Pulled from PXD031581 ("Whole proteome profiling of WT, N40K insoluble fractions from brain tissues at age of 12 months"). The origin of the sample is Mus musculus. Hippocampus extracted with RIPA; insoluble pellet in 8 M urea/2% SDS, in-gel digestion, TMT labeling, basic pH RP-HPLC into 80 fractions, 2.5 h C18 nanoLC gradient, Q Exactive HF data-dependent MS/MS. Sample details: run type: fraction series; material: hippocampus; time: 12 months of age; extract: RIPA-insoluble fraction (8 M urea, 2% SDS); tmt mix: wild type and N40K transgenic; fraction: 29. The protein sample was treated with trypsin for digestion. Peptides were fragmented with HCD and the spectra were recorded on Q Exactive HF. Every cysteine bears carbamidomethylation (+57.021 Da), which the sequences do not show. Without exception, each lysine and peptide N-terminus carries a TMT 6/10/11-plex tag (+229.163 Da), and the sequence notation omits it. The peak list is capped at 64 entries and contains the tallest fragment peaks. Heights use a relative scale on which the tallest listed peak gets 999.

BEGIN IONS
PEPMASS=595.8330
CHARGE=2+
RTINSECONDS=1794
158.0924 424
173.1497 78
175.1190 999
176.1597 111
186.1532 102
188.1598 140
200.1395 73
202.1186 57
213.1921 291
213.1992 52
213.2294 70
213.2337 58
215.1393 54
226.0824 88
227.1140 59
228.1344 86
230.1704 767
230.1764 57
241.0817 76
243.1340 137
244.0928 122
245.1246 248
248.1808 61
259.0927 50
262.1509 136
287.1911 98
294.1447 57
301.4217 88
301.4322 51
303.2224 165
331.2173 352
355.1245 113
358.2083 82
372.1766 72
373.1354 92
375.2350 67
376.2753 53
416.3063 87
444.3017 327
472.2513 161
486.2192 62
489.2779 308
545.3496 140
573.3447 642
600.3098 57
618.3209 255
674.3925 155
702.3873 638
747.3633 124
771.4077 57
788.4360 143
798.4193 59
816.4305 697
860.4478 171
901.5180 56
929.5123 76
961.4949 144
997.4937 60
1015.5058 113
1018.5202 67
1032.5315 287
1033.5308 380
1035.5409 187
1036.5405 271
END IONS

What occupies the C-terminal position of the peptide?
R, arginine.

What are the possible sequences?
TLEENLSR, 99%

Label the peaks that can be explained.
y1 = 175.1190 | intact tag = 230.1704 | b5 = 816.4305 | b3 = 573.3447 | b4 = 702.3873 | y1-NH3 = 158.0924 | b1 = 331.2173 | b2 = 444.3017 | y4 = 489.2779 | y5 = 618.3209 | y2-NH3 = 245.1246 | y7 = 860.4478 | a1 = 303.2224 | y4-NH3 = 472.2513 | a4 = 674.3925 | a5 = 788.4360 | a3 = 545.3496 | internal LE = 243.1340 | y2 = 262.1509 | y6 = 747.3633 | internal EN = 244.0928 | internal EEN-H2O = 355.1245 | internal EEN = 373.1354 | internal EN-H2O = 226.0824 | a2 = 416.3063 | internal NL = 228.1344 | y3-NH3 = 358.2083 | internal EE-H2O = 241.0817 | b6 = 929.5123 | internal NL-CO = 200.1395 | internal LEE = 372.1766 | y3 = 375.2350 | internal LEEN = 486.2192 | b5-H2O = 798.4193 | y5-H2O = 600.3098 | a6 = 901.5180 | internal LE-CO = 215.1393 | internal EE = 259.0927